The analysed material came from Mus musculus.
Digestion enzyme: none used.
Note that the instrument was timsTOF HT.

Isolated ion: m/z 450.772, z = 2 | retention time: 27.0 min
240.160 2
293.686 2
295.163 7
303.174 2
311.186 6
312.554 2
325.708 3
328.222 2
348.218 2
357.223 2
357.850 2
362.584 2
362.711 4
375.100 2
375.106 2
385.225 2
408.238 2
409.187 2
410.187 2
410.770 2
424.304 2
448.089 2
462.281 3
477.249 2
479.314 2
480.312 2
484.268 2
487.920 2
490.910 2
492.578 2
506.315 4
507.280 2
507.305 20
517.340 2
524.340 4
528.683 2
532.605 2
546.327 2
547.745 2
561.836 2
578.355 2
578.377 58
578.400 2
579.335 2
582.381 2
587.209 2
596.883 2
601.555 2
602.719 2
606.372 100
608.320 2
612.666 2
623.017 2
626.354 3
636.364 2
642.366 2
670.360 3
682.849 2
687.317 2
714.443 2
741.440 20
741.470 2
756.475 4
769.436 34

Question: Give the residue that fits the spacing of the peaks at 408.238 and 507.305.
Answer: Peak-to-peak difference 99.067; matches valine (V), residue mass 99.068.

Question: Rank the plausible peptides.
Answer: GPRPVVYL
Estimated confidence: near certain, 99%

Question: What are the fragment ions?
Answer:
295.163	y2
311.186	b3
408.238	b4
507.305	b5
606.372	b6
769.436	b7
385.225	b7(2+)
479.314	a5
578.377	a6
741.440	a7